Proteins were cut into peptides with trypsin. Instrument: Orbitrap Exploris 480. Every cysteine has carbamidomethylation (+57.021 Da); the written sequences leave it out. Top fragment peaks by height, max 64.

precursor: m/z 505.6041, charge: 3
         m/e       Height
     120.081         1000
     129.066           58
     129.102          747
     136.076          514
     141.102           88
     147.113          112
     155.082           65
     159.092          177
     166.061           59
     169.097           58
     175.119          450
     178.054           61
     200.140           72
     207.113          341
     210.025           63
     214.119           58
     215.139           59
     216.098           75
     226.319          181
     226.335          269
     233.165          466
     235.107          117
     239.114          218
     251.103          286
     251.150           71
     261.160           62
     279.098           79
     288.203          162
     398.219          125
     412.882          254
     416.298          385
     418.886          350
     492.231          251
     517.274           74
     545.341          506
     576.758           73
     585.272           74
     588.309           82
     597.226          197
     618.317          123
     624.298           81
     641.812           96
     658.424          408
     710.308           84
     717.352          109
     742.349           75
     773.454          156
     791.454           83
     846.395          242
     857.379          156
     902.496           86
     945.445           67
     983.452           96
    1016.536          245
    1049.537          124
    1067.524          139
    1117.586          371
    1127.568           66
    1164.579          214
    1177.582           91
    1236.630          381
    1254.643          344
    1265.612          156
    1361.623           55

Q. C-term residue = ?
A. Arginine (R).

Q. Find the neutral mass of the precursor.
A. Multiplying (m/z − 1.00728) by 3 gives a neutral mass of 1513.790 Da.

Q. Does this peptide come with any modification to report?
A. None to report.

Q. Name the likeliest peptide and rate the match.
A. FIHTNEDLEKLR
Chance of being right: 99%

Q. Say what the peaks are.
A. 120.081 = imm. F, 175.119 = y1, 200.140 = y3-NH3++, 216.098 = int TN, 233.165 = a2, 239.114 = int HT, 251.150 = int IH, 261.160 = b2, 288.203 = y2, 398.219 = b3, 416.298 = y3, 418.886 = y10+++, 545.341 = y4, 658.424 = y5, 742.349 = b6, 773.454 = y6, 857.379 = b7, 902.496 = y7, 1016.536 = y8, 1117.586 = y9, 1236.630 = y10-H2O, 1254.643 = y10
Likely also present: AYLWHEEASSPAR, charge 3, m/z 506.24; its peaks: 235.107 = b2, 517.274 = y5, 588.309 = y6, 717.352 = y7, 846.395 = y8, 983.452 = y9